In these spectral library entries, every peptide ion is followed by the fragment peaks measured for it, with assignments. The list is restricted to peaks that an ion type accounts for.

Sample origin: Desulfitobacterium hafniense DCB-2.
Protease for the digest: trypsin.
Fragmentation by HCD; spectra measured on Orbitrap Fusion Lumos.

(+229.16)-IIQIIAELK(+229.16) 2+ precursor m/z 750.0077
230.17   100 "cleaved tag"
242.15   20 "int IQ"
315.26   53 "a1"
343.26   79 "b1"
376.28   57 "y1"
456.34   49 "b2"
489.36   44 "y2"
584.40   81 "b3"
618.41   24 "y3"
689.44   46 "y4"
697.48   24 "b4"
802.53   58 "y5"
810.57   35 "b5"
881.61   23 "b6"
915.61   32 "y6"
1010.65   17 "b7"
1043.67   19 "y7"
1156.76   28 "y8"
P(correct): 99%

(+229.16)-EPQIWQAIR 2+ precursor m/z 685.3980
158.09   6 "y1-NH3"
159.09   21 "Imm-W"
175.12   28 "y1"
226.12   24 "int PQ"
230.17   45 "cleaved tag"
271.18   4 "y2-NH3"
315.15   5 "int WQ"
331.22   36 "a1"
339.21   13 "int PQI"
342.22   4 "y3-NH3"
359.22   39 "b1"
386.18   4 "int WQA"
470.27   5 "y4-NH3"
487.30   4 "y4"
556.33   5 "a3"
584.33   22 "b3"
669.42   9 "a4"
673.38   10 "y5"
697.41   27 "b4"
724.38   6 "int PQIWQA"
786.47   8 "y6"
883.49   13 "b5"
914.52   6 "y7"
994.55   5 "y8-NH3"
1011.58   100 "y8"
1082.59   9 "b7"
P(correct): 99%

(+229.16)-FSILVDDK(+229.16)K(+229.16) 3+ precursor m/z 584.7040
230.17   100 "cleaved tag"
349.25   13 "a1"
367.27   39 "y2 2+"
376.28   20 "y1"
377.24   19 "b1"
424.79   30 "y3 2+"
464.27   28 "b2"
549.36   10 "a3"
577.36   24 "b3"
688.44   13 "y8 2+"
688.94   22 "y8 2+ M+1"
690.44   32 "b4"
733.54   9 "y2"
904.54   23 "b6"
963.59   14 "y4"
1019.57   21 "b7"
1062.66   12 "y5"
1175.75   8 "y6"
P(correct): 99%

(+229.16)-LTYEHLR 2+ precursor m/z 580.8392
110.07   100 "Imm-H"
158.09   11 "y1-NH3"
175.12   41 "y1"
230.17   50 "cleaved tag"
251.15   8 "int HL"
343.26   15 "b1"
408.24   13 "y3-NH3"
425.26   18 "y3"
426.29   29 "b2-H2O"
437.24   9 "b5 2+"
444.30   8 "b2"
607.37   14 "b3"
708.42   12 "a4"
736.41   58 "b4"
818.42   15 "y6"
845.48   9 "a5"
873.47   14 "b5"
P(correct): 99%

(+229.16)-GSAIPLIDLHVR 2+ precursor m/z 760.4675
110.07   27 "Imm-H"
175.12   35 "y1"
183.15   11 "int IP-CO"
209.14   7 "int HV-CO"
211.15   9 "int IP"
230.17   20 "cleaved tag"
237.14   10 "int HV"
251.15   16 "int LH"
274.19   8 "y2"
287.19   10 "b1"
346.23   9 "a2"
366.18   6 "int DLH"
374.23   25 "b2"
394.22   21 "y3-NH3"
411.25   8 "y3"
417.27   29 "a3"
439.26   30 "int PLID"
445.26   83 "b3"
507.31   10 "y4-NH3"
524.33   100 "y4"
530.35   34 "a4"
552.34   7 "int PLIDL"
558.35   100 "b4"
623.88   8 "b10 2+"
639.36   6 "y5"
689.40   15 "int PLIDLH"
768.49   21 "b6"
945.56   11 "y8-NH3"
962.58   78 "y8"
996.60   59 "b8"
1075.67   9 "y9"
1109.68   28 "b9"
1146.71   8 "y10"
1233.74   7 "y11"
P(correct): 99%

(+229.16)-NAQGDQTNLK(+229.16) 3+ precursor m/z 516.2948
101.07   9 "Imm-Q"
173.06   9 "int GD"
216.10   5 "int TN"
230.17   33 "cleaved tag"
316.22   4 "a1"
344.22   30 "b1"
376.28   100 "y1"
387.26   14 "a2"
415.25   53 "b2"
489.36   49 "y2"
543.31   47 "b3"
583.31   10 "b4-NH3"
586.38   18 "y3-NH3"
600.33   22 "b4"
603.41   39 "y3"
687.43   8 "y4-NH3"
698.33   10 "b5-NH3"
704.45   20 "y4"
715.36   68 "b5"
815.43   5 "a6"
843.42   16 "b6"
P(correct): 99%